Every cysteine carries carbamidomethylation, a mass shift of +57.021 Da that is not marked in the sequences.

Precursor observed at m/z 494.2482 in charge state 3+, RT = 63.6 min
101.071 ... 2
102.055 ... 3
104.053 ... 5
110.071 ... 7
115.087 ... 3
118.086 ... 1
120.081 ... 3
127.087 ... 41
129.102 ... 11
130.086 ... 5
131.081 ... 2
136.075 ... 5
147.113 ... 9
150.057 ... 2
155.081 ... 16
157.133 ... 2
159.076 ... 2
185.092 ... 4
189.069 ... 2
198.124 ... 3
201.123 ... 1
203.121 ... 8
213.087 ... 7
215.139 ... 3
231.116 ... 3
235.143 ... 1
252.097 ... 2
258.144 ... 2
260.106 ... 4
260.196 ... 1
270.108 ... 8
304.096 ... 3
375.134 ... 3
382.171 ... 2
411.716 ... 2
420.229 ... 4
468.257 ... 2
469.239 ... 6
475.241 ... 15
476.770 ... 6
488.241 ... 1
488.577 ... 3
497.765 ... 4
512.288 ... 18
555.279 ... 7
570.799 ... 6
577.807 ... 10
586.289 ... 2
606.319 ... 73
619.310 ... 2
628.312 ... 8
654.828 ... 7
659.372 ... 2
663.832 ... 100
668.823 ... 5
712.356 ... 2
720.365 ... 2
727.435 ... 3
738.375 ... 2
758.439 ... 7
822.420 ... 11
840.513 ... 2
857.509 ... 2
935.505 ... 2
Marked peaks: y(5) = 586.289 | y(7)^2 +PR = 420.229 | y(8)^2 +L = 476.770 | y(9)^2 +A = 512.288 | y(10)^2 +M = 577.807 | y(11)^2 +G = 606.319 | y(12)^2 +D = 663.832 | y(13)^2 +P = 712.356 | y(13)^3 = 475.241 | b(2) +GP = 155.081 | b(3) +D = 270.108 | y(7)-17 = 822.420 | y(7)-17^2 = 411.716 | y(8)-17 = 935.505 | y(8)-17^2 = 468.257 | y(12)-18^2 = 654.828 | b(3)-18 = 252.097 | a(2) = 127.087 | prec-18^3 = 488.241 | prec-17^3 = 488.577 | int PD-28 = 185.092 | int GM = 189.069 | int PD = 213.087 | int GMA = 260.106 | int DGM = 304.096 | int DGMA = 375.134 | Q immonium = 101.071 | M immonium = 104.053
Candidates: {"GPDGMALPRPRDQA": 0.99}
Chemical formula: C61H101N21O20S
Theoretical neutral mass: 1479.7252 Da
Precursor error: -1.7 ppm
Cleavages seen: 8 of 13
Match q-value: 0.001
Protein: Major vault protein (MVP, Q14764)
Protein's organism: Homo sapiens
Precursor neutral mass: 1479.723 Da

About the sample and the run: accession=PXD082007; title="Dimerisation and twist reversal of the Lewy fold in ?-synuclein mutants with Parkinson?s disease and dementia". This sample is of Homo sapiens origin. Sample conditions: material: brain; extract: sarkosyl-insoluble fraction; method: label-free LC-MS/MS, Q Exactive Plus. The protein sample was treated with trypsin for digestion. Fragmentation type: HCD.